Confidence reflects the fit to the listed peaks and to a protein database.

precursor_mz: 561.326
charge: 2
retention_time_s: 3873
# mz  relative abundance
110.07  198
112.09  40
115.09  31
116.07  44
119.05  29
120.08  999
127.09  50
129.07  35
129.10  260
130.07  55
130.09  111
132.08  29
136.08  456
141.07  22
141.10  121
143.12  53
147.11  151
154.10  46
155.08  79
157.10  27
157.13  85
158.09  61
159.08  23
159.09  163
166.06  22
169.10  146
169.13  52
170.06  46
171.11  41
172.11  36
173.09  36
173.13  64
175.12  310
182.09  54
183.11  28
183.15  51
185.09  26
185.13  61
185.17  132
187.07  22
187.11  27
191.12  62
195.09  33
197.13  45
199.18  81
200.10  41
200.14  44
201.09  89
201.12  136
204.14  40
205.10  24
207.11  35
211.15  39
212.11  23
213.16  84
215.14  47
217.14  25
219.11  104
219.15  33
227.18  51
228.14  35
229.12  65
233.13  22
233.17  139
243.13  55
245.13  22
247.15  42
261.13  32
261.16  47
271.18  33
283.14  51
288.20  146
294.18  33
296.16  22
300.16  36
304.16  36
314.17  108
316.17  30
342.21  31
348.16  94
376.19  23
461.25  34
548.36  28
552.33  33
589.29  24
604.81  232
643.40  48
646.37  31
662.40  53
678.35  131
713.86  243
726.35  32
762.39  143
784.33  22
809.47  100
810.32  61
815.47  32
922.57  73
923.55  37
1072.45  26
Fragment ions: 112.09 [immonium R-NH3], 120.08 [immonium F], 158.09 [y1-NH3], 172.11 [a2], 175.12 [y1], 182.09 [b2-H2O], 200.10 [b2], 271.18 [y2-NH3], 288.20 [y2], 296.16 [b3-NH3], 548.36 [y4], 552.33 [p-H2O²⁺], 662.40 [y5], 809.47 [y6]
Interpretation: QAIFNFLLR
Assignment confidence: 0.99
PTMs: none
Elemental formula: C54H84N14O12
Theoretical neutral mass: 1120.6393 Da
Intensity explained: 25%
Stretches of unproven order: Q1-A2, F6-L7

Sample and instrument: Digestion of the proteins employed trypsin. Precursor fragmentation: HCD.